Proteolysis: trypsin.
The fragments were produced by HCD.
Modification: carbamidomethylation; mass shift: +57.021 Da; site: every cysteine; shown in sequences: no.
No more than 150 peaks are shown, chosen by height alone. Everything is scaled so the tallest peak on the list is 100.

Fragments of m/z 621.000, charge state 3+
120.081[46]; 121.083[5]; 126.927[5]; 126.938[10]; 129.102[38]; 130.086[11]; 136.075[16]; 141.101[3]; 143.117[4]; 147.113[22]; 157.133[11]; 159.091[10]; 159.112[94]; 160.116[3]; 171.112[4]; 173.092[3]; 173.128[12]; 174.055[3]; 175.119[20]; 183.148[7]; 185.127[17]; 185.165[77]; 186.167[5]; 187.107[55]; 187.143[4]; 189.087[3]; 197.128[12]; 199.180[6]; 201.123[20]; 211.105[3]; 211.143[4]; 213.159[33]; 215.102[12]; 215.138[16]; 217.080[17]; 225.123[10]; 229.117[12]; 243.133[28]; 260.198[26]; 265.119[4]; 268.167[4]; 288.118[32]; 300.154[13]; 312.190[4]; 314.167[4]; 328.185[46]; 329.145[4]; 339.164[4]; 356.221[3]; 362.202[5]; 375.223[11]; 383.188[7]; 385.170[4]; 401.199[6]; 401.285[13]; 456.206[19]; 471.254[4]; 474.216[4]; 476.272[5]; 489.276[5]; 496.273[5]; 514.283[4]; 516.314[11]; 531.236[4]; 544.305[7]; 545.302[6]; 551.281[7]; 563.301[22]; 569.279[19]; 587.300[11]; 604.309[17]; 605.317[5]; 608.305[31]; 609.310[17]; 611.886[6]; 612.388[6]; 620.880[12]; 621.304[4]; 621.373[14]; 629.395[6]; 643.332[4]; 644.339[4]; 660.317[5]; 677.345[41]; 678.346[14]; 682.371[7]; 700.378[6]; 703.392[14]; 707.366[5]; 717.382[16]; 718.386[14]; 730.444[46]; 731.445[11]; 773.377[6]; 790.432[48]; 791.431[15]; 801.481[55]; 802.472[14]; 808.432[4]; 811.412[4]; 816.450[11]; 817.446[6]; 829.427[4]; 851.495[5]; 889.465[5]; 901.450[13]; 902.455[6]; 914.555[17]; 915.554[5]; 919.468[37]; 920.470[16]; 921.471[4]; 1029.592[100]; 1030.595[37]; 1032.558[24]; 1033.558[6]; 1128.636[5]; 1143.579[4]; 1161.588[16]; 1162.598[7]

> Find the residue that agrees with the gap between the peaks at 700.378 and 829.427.
A residue mass of 129.043, that of glutamate (E), matches the observed gap of 129.049.

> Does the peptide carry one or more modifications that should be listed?
Nope.

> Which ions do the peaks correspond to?
147.113 y1 +K | 260.198 y2 +L | 375.223 y3 +D | 476.272 y4 +T | 563.301 y5 +S | 677.345 y6 +N | 790.432 y7 +L | 919.468 y8 +E | 1032.558 y9 +L | 1161.588 y10 +E | 187.107 b2 +SV | 474.216 b5 +SEA | 587.300 b6 +L | 700.378 b7 +L | 829.427 b8 +E | 129.102 y1-18 | 130.086 y1-17 | 660.317 y6-17 | 901.450 y8-18 | 1143.579 y10-18 | 385.170 b4-18 | 456.206 b5-18 | 682.371 b7-18 | 811.412 b8-18 | 159.112 a2 | 288.118 internal-SEA | 401.199 internal-SEAL | 160.116 a2 isotope | 678.346 y6 isotope | 791.431 y7 isotope | 902.455 y8-18 isotope | 920.470 y8 isotope | 921.471 y8 2nd isotope | 1033.558 y9 isotope | 1162.598 y10 isotope

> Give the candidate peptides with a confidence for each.
SVSEALLELELNSTDLK
Match probability: 0.99